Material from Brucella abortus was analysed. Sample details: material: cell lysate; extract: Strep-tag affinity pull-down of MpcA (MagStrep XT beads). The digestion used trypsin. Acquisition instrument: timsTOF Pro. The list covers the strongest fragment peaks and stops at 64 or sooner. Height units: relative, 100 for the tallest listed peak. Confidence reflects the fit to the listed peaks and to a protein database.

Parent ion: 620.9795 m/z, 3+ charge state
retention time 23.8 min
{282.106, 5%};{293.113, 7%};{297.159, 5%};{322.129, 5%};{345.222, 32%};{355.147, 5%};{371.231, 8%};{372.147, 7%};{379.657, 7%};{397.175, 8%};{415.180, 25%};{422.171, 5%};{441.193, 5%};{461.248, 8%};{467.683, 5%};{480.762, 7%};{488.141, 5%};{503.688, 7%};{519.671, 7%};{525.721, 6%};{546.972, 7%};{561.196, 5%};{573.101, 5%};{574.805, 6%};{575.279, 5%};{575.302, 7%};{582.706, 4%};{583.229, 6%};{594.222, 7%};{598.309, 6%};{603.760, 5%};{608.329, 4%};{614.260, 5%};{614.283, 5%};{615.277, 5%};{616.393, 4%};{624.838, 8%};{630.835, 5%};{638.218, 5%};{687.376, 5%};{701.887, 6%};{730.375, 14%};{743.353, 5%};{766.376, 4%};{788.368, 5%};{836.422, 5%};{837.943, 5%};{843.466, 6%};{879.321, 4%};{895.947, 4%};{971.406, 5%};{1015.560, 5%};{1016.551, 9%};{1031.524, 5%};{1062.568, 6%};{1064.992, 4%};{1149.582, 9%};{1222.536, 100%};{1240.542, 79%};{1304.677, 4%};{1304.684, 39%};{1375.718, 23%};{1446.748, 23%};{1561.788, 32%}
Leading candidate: ADLDAAGVSTTDEAIRQK
Estimated probability: 90%
Mods: none | Matched intensity: 26% | Bonds covered: 8 of 17 | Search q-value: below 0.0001 | Organism: Brucella abortus | Precursor neutral mass: 1859.917 Da
Labelled peaks: 397.175 b4-H2O; 415.180 b4; 480.762 y8++; 574.805 y10++; 575.302 y10++ M+1; 614.283 b7; 837.943 y16++; 1304.684 y12; 1375.718 y13; 1446.748 y14; 1561.788 y15